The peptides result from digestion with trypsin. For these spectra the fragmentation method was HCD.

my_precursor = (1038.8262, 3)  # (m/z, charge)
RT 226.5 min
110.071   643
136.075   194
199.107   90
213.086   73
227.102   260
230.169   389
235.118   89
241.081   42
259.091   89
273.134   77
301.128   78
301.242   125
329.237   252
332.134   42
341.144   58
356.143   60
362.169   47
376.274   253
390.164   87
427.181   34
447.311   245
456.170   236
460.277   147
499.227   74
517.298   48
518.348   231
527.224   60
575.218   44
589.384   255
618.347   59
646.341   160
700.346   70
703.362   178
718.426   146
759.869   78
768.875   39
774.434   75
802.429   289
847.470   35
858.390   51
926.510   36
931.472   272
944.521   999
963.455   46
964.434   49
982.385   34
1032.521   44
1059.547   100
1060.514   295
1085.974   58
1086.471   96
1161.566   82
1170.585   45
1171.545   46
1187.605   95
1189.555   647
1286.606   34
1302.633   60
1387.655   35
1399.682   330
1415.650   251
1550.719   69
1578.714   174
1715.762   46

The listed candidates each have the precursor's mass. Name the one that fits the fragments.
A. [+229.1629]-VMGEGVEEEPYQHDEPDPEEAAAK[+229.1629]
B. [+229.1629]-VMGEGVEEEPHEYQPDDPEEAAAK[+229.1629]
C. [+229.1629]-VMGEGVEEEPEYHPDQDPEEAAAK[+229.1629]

Candidate C: [+229.1629]-VMGEGVEEEPEYHPDQDPEEAAAK[+229.1629]. Matched b and y ion counts: 20 for A, 24 for B and 30 for C.

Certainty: 0.99
Fragment assignments:
110.07,imm(H)
136.08,imm(Y)
199.11,int(EP-CO)
213.09,int(PD)
227.10,int(EP)
230.17,intact tag
235.12,int(HP)
241.08,int(EE-H2O)
259.09,int(EE)
273.13,int(YH-CO)
301.13,int(YH)
301.24,a1
329.24,b1
341.14,int(PDQ)
356.14,int(EEP)
376.27,y1
390.16,int(PEY)
427.18,int(PEEA)
447.31,y2
456.17,int(PDQD)
460.28,b2
517.30,b3
518.35,y3
527.22,int(PEYH)
589.38,y4
618.35,a4
646.34,b4
700.35,y11^2+
703.36,b5
718.43,y5
759.87,y12-H2O^2+
768.88,y12^2+
774.43,a6
802.43,b6
847.47,y6
858.39,b13^2+
926.51,y7-H2O
931.47,b7
944.52,y7
963.46,y15^2+
964.43,b15^2+
1032.52,a8
1059.55,y8
1060.51,b8
1085.97,b17^2+
1086.47,b17^2+ 13C
1161.57,a9
1170.59,y9-NH3
1171.55,b9-H2O
1187.61,y9
1189.56,b9
1286.61,b10
1302.63,y10
1387.66,a11
1399.68,y11
1415.65,b11
1550.72,a12
1578.71,b12
1715.76,b13